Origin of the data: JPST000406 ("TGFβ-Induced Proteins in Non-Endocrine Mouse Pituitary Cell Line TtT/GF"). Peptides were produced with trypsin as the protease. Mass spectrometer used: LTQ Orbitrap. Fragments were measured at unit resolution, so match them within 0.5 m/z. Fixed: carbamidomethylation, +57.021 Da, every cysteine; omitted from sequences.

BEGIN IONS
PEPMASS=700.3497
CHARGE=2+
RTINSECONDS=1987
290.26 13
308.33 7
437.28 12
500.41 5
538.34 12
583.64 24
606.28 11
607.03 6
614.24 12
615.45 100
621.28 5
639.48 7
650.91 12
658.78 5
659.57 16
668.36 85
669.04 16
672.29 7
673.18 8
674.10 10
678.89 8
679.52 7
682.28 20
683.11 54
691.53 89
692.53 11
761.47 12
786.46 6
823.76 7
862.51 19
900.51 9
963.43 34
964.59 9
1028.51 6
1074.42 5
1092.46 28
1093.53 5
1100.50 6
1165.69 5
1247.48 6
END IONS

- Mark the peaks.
  500.41 [y4]; 614.24 [y5 +N]; 761.47 [y6 +F]; 862.51 [y7 +T]; 963.43 [y8 +T]; 1092.46 [y9 +E]; 615.45 [y10²⁺ +H]; 308.33 [b3 +GIH]; 437.28 [b4 +E]; 538.34 [b5 +T]; 639.48 [b6 +T]; 786.46 [b7 +F]; 900.51 [b8 +N]; 1100.50 [b10 +SI]; 1247.48 [b11 +M[Oxidation]]; 290.26 [b3-H2O]; 621.28 [b6-H2O]; 691.53 [precursor-H2O²⁺]; 964.59 [y8 isotope]; 1093.53 [y9 isotope]

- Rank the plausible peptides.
  - GIHETTFNSIM[Oxidation]K[Label:13C(6)]	very strong, 99%

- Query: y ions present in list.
  y4, y5, y6, y7, y8, y9 and y10.

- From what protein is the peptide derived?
  Actin, cytoplasmic 2 (Actg1, P63260), residues 273 to 284; number of other genes with the same peptide: 2.

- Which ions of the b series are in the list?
  b3, b4, b5, b6, b7, b8, b10 and b11.

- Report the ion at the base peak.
  The identity of the m/z 615.45 peak is y10²⁺: the last 10 residues (HETTFNSIMK), charge 2+.